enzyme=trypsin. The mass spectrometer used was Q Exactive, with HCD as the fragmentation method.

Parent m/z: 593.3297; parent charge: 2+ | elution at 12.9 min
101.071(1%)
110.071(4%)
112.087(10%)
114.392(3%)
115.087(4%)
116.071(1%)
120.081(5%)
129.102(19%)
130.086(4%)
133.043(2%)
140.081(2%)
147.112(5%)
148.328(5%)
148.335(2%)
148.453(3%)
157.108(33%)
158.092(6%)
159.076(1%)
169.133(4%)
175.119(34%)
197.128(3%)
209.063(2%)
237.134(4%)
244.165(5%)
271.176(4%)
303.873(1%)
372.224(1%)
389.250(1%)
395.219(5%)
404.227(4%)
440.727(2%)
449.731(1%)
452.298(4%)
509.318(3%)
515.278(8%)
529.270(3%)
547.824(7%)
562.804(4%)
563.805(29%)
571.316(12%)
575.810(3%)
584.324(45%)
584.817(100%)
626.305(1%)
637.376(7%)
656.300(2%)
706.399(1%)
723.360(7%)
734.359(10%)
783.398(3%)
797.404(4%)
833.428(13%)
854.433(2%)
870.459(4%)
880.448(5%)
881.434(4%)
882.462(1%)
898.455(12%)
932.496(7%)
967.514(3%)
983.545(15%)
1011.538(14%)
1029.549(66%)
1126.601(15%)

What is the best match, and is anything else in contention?
RPVVGQC[Carbamidomethyl]TIR
How sure: 0.99
Other possibilities: none found

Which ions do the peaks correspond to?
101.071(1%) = Q immonium
110.071(4%) = unknown
112.087(10%) = R-NH3 immonium
114.392(3%) = unknown
115.087(4%) = unknown
116.071(1%) = unknown
120.081(5%) = unknown
129.102(19%) = unknown
130.086(4%) = unknown
133.043(2%) = C(cam) immonium
140.081(2%) = unknown
147.112(5%) = unknown
148.328(5%) = unknown
148.335(2%) = unknown
148.453(3%) = unknown
157.108(33%) = y1-H2O+
158.092(6%) = y1-NH3+
159.076(1%) = unknown
169.133(4%) = internal-PV-CO
175.119(34%) = y1+
197.128(3%) = internal-PV
209.063(2%) = unknown
237.134(4%) = b2-NH3+
244.165(5%) = unknown
271.176(4%) = y2-NH3+
303.873(1%) = unknown
372.224(1%) = y3-NH3+
389.250(1%) = y3+
395.219(5%) = unknown
404.227(4%) = unknown
440.727(2%) = b8-H2O++
449.731(1%) = b8++
452.298(4%) = b4+
509.318(3%) = b5+
515.278(8%) = y9++
529.270(3%) = unknown
547.824(7%) = unknown
562.804(4%) = unknown
563.805(29%) = unknown
571.316(12%) = unknown
575.810(3%) = unknown
584.324(45%) = parent-H2O++
584.817(100%) = parent-NH3++
626.305(1%) = unknown
637.376(7%) = b6+
656.300(2%) = unknown
706.399(1%) = unknown
723.360(7%) = unknown
734.359(10%) = y6+
783.398(3%) = unknown
797.404(4%) = b7+
833.428(13%) = y7+
854.433(2%) = unknown
870.459(4%) = a8+
880.448(5%) = b8-H2O+
881.434(4%) = b8-NH3+
882.462(1%) = unknown
898.455(12%) = b8+
932.496(7%) = y8+
967.514(3%) = unknown
983.545(15%) = a9+
1011.538(14%) = b9+
1029.549(66%) = y9+
1126.601(15%) = unknown

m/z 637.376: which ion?
m/z 637.376: b6+, the first 6 residues (RPVVGQ), charge 1+.